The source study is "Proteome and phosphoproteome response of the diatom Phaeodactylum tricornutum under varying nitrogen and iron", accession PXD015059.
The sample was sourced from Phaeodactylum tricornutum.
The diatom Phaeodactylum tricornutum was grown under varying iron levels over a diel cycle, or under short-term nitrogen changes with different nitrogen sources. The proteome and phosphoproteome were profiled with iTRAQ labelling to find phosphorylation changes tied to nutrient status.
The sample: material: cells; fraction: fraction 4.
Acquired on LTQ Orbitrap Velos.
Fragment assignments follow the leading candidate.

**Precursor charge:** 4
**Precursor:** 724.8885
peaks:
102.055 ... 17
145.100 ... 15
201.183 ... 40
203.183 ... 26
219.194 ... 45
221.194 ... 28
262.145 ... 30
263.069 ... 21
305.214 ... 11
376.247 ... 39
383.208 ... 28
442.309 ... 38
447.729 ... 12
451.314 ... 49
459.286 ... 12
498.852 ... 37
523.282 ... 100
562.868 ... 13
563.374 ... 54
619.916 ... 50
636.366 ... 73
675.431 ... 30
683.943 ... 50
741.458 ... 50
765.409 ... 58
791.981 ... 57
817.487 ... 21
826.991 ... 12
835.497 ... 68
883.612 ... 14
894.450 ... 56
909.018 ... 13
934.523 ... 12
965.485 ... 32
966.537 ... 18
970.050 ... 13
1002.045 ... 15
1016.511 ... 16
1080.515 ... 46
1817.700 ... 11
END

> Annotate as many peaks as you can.
b2 523.282
b3 636.366
y9^2 835.497
b4 765.409
y8^2 791.981
b5 894.450
y4^2 563.374
y5^2 619.916
y6^2 683.943
y7^2 741.458
y1 451.314
b7 1080.515
b1 376.247
y2^2 442.309
y3^2 498.852
b6 965.485
y6-NH3^2 675.431
int. DM[Oxidation] 263.069
y11^2 966.537
imm E 102.055
b7-CH4SO 1016.511
y12^2 1002.045
y2 883.612
y10^2 909.018
y12-CH4SO^2 970.050
b2-CH4SO 459.286
y11-CH4SO^2 934.523
y9-NH3^2 826.991
cleaved tag 305.214

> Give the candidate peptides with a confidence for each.
[iTRAQ8plex]-AM[Oxidation]IEEADM[Oxidation]STDQLEIK[iTRAQ8plex]K[iTRAQ8plex]
How sure: 0.99
Alternative assignments: nothing close

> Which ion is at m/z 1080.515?
At m/z 1080.515: b7, corresponding to the first 7 residues (AMIEEAD), charge 1+.

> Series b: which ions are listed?
b1, b2, b3, b4, b5, b6 and b7.